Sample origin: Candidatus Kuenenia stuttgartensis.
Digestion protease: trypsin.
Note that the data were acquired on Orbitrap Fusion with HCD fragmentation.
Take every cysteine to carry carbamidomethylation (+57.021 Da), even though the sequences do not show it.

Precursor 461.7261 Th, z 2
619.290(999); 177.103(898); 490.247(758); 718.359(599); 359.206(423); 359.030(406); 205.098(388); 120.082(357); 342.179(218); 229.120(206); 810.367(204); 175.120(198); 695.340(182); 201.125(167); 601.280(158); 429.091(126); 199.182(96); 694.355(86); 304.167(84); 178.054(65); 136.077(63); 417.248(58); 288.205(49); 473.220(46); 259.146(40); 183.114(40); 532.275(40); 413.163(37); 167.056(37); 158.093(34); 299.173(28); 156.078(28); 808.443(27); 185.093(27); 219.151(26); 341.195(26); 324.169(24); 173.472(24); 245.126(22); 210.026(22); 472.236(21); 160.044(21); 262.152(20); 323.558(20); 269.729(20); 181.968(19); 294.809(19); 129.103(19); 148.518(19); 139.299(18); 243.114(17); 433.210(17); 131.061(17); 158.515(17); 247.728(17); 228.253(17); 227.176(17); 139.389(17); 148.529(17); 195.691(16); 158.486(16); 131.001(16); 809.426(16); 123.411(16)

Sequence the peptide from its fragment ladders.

Precursor m/z 461.7261, charge 2+, neutral mass 921.438 Da.

y series read C-terminus first; origin at water plus a proton (19.018):
y1 175.120: +156.102 = R
y2 262.152: +87.032 = S
y3 359.206: +97.054 = P
y4 490.247: +131.041 = M
y5 619.290: +129.043 = E
y6 718.359: +99.069 = V
Taking the last y ion from MH+ leaves 204.09 = maybe F + G; order not shown

With a proton (1.007) as the starting point, the b ladder from the N-terminus reads:
b2 205.098: +204.091 = maybe F + G; order not shown
b3 304.167: +99.069 = V
b4 433.210: +129.043 = E

Sequence with mass gaps: <204.091>VEMPSR.

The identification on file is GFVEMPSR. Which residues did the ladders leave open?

Gap 204.091 -> GF (204.090)
Peptide mass: 921.438 Da (calculated).

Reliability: 99%
Matched peaks:
mz,ion
120.082,Imm-F
158.093,y1-NH3
175.120,y1
177.103,a2
185.093,PS internal
201.125,VE-CO internal
205.098,b2
229.120,VE internal
245.126,y2-NH3
262.152,y2
304.167,b3
341.195,y3-H2O
342.179,y3-NH3
359.206,y3
433.210,b4
472.236,y4-H2O
473.220,y4-NH3
490.247,y4
601.280,y5-H2O
619.290,y5
718.359,y6